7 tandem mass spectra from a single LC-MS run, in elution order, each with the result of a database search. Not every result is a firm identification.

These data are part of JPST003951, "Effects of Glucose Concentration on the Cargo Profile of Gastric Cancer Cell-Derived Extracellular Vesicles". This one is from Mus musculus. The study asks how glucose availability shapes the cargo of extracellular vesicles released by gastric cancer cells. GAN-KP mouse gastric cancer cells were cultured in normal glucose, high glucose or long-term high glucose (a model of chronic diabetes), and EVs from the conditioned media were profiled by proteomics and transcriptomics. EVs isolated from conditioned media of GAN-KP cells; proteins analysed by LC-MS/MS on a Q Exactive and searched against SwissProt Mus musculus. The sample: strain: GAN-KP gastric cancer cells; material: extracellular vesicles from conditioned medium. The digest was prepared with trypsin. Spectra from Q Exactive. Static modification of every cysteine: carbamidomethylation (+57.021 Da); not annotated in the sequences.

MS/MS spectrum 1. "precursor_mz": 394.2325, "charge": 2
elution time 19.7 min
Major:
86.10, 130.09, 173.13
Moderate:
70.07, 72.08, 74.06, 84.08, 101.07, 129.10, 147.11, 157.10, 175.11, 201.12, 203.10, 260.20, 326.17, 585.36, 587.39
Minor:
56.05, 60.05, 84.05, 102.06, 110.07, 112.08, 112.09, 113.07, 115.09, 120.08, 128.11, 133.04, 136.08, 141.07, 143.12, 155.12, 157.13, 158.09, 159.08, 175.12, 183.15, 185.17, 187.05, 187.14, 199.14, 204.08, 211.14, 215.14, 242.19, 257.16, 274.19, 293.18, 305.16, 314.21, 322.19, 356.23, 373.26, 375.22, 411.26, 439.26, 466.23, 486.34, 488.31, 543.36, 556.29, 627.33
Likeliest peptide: TTPLDLK [99%]
Theoretical neutral mass: 786.4487 Da
Source protein: E3 ubiquitin-protein ligase UBR4 (Ubr4, A2AN08)
Organism: Mus musculus
Precursor neutral mass: 786.450 Da
Fragment matches: immonium P at 70.07, a1+ at 74.06, immonium K-NH3 at 84.08, immonium L/I at 86.10, y1-H2O+ at 129.10, y1-NH3+ at 130.09, y1+ at 147.11, a2+ at 175.11, b2+ at 203.10, y2-H2O+ at 242.19, y2+ at 260.20, y5++ at 293.18, internal PLD at 326.17, y3+ at 375.22, internal PLDL at 439.26, y4+ at 488.31, y5+ at 585.36

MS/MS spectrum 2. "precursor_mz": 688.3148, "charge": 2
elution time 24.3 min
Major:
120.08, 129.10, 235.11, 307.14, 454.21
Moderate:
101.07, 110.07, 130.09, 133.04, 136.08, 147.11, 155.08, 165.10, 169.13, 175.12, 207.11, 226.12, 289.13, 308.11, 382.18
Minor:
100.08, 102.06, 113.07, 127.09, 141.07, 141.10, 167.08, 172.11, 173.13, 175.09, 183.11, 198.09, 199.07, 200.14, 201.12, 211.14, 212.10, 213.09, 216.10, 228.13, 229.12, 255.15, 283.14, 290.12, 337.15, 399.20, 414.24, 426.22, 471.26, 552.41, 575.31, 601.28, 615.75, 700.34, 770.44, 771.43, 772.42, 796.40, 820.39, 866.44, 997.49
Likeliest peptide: no confident match
Precursor neutral mass: 1374.615 Da

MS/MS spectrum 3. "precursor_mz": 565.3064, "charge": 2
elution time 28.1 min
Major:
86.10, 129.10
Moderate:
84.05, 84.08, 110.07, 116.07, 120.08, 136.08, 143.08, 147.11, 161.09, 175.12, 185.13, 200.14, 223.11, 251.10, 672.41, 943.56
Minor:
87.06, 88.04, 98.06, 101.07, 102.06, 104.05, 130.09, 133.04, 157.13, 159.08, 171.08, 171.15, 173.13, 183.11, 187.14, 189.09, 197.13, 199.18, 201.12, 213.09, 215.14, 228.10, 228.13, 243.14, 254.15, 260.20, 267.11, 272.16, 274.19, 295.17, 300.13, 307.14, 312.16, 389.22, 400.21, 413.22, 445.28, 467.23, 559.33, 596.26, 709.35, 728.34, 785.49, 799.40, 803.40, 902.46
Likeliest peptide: NLVDNITGQR [25%]
Precursor neutral mass: 1128.598 Da
Fragment matches: immonium Q-NH3 at 84.05, immonium L/I at 86.10, a1+ at 87.06, immonium D at 88.04, immonium Q at 101.07, y1+ at 175.12, a2+ at 200.14, b2+ at 228.13, y7+ at 803.40, y8+ at 902.46

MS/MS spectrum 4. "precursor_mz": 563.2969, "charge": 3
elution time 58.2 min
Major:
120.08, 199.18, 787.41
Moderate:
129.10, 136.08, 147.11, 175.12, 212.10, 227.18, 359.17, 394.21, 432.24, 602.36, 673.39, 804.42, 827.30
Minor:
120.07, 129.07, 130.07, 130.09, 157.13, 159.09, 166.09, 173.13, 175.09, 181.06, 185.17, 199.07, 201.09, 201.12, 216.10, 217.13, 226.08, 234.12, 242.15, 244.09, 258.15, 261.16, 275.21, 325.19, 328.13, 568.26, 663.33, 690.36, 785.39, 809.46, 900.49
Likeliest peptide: SGAAQGLAEVMAGLGVEK [90%]
Theoretical neutral mass: 1686.8611 Da
Source protein: Stalled ribosome sensor GCN1 (Gcn1, E9PVA8)
Organism: Mus musculus
Precursor neutral mass: 1686.869 Da
Fragment matches: y1-H2O+ at 129.10, y2-NH3++ at 130.07, y1-NH3+ at 130.09, y1+ at 147.11, b3+ at 216.10, internal GLA at 242.15, y2-H2O+ at 258.15, internal VMAG at 359.17, y8-NH3++ at 394.21, y4+ at 432.24, b7-NH3+ at 568.26, y6+ at 602.36, y7+ at 673.39, b9+ at 785.39, y8-NH3+ at 787.41, y8+ at 804.42

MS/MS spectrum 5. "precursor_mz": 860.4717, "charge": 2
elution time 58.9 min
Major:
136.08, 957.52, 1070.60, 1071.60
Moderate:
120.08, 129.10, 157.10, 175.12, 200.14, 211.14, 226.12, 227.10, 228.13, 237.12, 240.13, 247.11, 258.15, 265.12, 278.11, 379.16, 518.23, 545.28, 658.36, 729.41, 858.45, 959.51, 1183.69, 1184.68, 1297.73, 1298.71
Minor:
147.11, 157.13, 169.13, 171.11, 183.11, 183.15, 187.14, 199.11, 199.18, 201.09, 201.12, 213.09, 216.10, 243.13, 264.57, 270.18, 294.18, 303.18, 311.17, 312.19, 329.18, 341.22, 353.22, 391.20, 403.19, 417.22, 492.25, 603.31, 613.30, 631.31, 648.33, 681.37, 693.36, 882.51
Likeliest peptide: unidentified
Precursor neutral mass: 1718.929 Da

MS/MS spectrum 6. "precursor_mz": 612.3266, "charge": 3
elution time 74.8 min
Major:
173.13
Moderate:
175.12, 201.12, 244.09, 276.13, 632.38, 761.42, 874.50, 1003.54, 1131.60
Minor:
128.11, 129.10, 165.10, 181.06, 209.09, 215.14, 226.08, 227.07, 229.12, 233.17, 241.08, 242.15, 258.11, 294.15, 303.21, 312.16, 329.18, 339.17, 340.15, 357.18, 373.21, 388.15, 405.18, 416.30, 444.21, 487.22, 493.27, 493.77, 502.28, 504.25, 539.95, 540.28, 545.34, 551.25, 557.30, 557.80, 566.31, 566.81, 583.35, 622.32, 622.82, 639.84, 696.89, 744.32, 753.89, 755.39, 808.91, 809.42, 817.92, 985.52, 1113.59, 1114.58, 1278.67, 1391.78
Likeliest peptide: unknown
Precursor neutral mass: 1833.958 Da

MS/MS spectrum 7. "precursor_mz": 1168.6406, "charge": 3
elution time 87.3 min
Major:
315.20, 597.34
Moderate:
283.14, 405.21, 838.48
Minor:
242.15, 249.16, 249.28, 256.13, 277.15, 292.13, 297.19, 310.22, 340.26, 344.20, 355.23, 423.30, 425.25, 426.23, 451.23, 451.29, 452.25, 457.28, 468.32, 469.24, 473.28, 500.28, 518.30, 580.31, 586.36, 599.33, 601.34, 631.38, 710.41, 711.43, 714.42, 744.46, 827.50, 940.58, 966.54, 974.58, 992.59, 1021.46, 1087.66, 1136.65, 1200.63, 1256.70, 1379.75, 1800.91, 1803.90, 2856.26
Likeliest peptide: LYQLLLFTLPGTPVFSYGDELGLQGALPGQPAK [90%]
Theoretical neutral mass: 3502.8752 Da
Source protein: Amino acid transporter heavy chain SLC3A2 (Slc3a2, P10852)
Organism: Mus musculus
Precursor neutral mass: 3502.900 Da
Fragment matches: internal QL at 242.15, a2+ at 249.16, internal PGT at 256.13, b2+ at 277.15, internal PGQ at 283.14, internal YQ at 292.13, y3-H2O+ at 297.19, y3+ at 315.20, internal LLL at 340.26, internal PVF at 344.20, internal QLL at 355.23, b3+ at 405.21, y4-H2O+ at 425.25, y4-NH3+ at 426.23, internal PGQPA at 451.23, internal QLLL at 468.32, y5+ at 500.28, b4+ at 518.30, y6-NH3+ at 580.31, y6+ at 597.34, b5+ at 631.38, y7+ at 710.41, b6+ at 744.46, y9+ at 838.48, y10+ at 966.54, b8-H2O+ at 974.58, b8+ at 992.59, b9-H2O+ at 1087.66, y12+ at 1136.65, y18+ at 1800.91